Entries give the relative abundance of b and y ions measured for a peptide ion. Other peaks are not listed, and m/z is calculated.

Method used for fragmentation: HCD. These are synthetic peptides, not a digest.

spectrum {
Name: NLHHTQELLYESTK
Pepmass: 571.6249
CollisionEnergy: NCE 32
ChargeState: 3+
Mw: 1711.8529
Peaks
627.298;1000(y5) 740.383;799(y6)
430.704;703(b7²⁺) 335.193;547(y3)
464.235;340(y4) 487.246;331(b8²⁺)
853.467;295(y7) 860.401;285(b7)
743.370;280(y12²⁺) 982.509;231(y8)
147.113;216(y1) 366.183;205(b6²⁺)
248.160;170(y2) 674.841;158(y11²⁺)
365.193;157(b3) 973.485;147(b8)
502.252;134(b4) 228.134;111(b2)
1211.615;107(y10) 603.300;102(b5)
543.788;81(b9²⁺) 731.358;81(b6)
1086.569;59(b9) 302.154;54(b5²⁺)
370.695;49(y6²⁺) 1110.568;37(y9)
1348.674;35(y11) 799.912;27(y13²⁺)
625.320;14(b10²⁺) 606.311;13(y10²⁺)
689.841;12(b11²⁺) 427.237;11(y7²⁺)
733.357;10(b12²⁺) 491.758;9(y8²⁺)
1249.632;8(b10)
}

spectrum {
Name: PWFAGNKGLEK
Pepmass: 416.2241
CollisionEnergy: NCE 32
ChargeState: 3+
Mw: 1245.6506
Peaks
284.139;1000(b2) 446.261;980(y4)
816.457;868(y8) 147.113;613(y1)
745.420;583(y7) 482.267;388(y9²⁺)
431.208;368(b3) 408.732;340(y8²⁺)
963.526;310(y9) 276.155;264(y2)
574.356;214(y5) 389.239;134(y3)
373.214;125(y7²⁺) 502.245;122(b4)
559.266;79(b5) 287.682;62(y5²⁺)
429.716;51(b8²⁺) 673.309;26(b6)
486.259;24(b9²⁺) 801.404;24(b7)
858.426;21(b8) 344.703;18(y6²⁺)
}

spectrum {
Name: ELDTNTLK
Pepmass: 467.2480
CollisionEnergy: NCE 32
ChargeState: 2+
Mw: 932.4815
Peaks
691.362;1000(y6) 576.335;464(y5)
147.113;314(y1) 475.287;301(y4)
361.245;200(y3) 260.197;184(y2)
804.446;54(y7) 243.134;45(b2)
346.185;15(y6²⁺) 402.727;12(y7²⁺)
288.671;11(y5²⁺)
}

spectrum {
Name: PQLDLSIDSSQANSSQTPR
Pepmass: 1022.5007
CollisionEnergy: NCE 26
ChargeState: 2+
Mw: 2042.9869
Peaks
1277.572;1000(y12) 454.230;947(b4)
226.119;737(b2) 1162.545;703(y11)
272.172;667(y2) 882.457;620(b8)
1477.688;604(y14) 567.314;562(b5)
860.422;528(y8) 339.203;457(b3)
789.385;391(y7) 1075.513;368(y10)
373.219;357(y3) 988.481;293(y9)
654.346;280(b6) 1390.656;270(y13)
767.430;240(b7) 675.342;229(y6)
1590.772;218(y15) 588.310;120(y5)
1184.579;115(b11) 501.278;108(y4)
1705.799;108(y16) 909.945;100(y17²⁺)
969.489;88(b9) 1255.616;83(b12)
}

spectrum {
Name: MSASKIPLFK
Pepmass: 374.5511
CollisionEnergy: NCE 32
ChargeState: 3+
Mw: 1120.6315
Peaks
504.318;1000(y4) 294.181;860(y2)
147.113;585(y1) 252.663;217(y4²⁺)
407.265;193(y3) 617.402;191(y5)
219.080;105(b2) 832.529;103(y7)
416.768;69(y7²⁺) 452.287;66(y8²⁺)
745.497;52(y6) 495.803;43(y9²⁺)
377.149;39(b4) 290.117;32(b3)
373.252;28(y6²⁺) 505.244;22(b5)
204.136;12(y3²⁺)
}

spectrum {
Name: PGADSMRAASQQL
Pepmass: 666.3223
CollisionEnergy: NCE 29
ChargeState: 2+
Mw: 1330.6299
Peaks
600.775;1000(b12²⁺) 536.746;651(b11²⁺)
1072.484;591(b11) 341.146;470(b4)
944.425;442(b10) 260.160;325(y2)
155.081;245(b2) 226.119;201(b3)
472.716;181(b10²⁺) 1234.584;168(y12)
991.499;163(y9) 388.219;130(y3)
132.102;75(y1)
}

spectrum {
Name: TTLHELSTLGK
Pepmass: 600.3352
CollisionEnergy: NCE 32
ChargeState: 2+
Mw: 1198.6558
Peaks
442.745;1000(y8²⁺) 884.484;745(y8)
747.425;674(y7) 204.134;635(y2)
499.287;583(y9²⁺) 147.113;357(y1)
582.288;278(b5) 618.382;247(y6)
695.372;231(b6) 203.103;215(b2)
997.568;213(y9) 505.298;166(y5)
453.246;112(b4) 317.218;92(y3)
549.811;92(y10²⁺) 418.266;56(y4)
}

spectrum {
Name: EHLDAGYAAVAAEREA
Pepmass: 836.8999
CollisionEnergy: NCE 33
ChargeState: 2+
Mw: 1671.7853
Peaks
267.109;1000(b2) 1107.543;706(y11)
1293.607;646(y13) 380.193;486(b3)
1406.691;412(y14) 1178.580;339(y12)
816.421;281(y8) 887.458;241(y9)
745.384;219(y7) 646.315;211(y6)
495.220;200(b4) 566.257;151(b5)
575.278;144(y5)
}

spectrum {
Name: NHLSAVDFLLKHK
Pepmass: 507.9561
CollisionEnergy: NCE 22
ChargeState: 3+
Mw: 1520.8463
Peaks
635.880;1000(y11²⁺) 252.109;578(b2)
393.255;482(y6²⁺) 579.338;446(y10²⁺)
737.358;383(b7) 525.351;288(y4)
499.259;260(b9²⁺) 284.172;222(y2)
147.113;212(y1) 365.193;196(b3)
884.426;137(b8) 523.262;131(b5)
638.435;121(y5) 622.331;119(b6)
688.378;112(b12²⁺) 900.530;100(y7)
450.769;91(y7²⁺) 442.717;90(b8²⁺)
412.267;81(y3) 997.510;79(b9)
1110.594;65(b10) 500.303;51(y8²⁺)
785.503;49(y6) 319.721;43(y5²⁺)
369.182;41(b7²⁺) 535.821;24(y9²⁺)
311.669;23(b6²⁺) 263.179;21(y4²⁺)
}

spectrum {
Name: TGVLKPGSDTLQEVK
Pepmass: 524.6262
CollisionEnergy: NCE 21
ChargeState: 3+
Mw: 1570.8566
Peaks
657.867;1000(y12²⁺) 707.401;572(y13²⁺)
735.912;443(y14²⁺) 159.076;233(b2)
258.145;211(b3) 601.325;179(y11²⁺)
537.277;114(y10²⁺) 1073.547;95(y10)
503.282;82(y4) 616.366;50(y5)
478.756;44(b10²⁺) 246.181;40(y2)
717.414;35(y6) 371.229;34(b4)
663.849;26(b13²⁺) 147.113;25(y1)
956.505;21(b10) 428.232;19(b9²⁺)
855.457;18(b9) 359.211;18(y6²⁺)
599.327;14(b12²⁺) 308.687;13(y5²⁺)
375.224;12(y3) 832.441;11(y7)
535.298;9(b11²⁺) 499.324;9(b5)
416.724;7(y7²⁺) 713.383;7(b14²⁺)
1069.589;6(b11) 740.430;5(b8)
370.719;5(b8²⁺) 653.398;5(b7)
919.473;4(y8) 976.495;4(y9)
}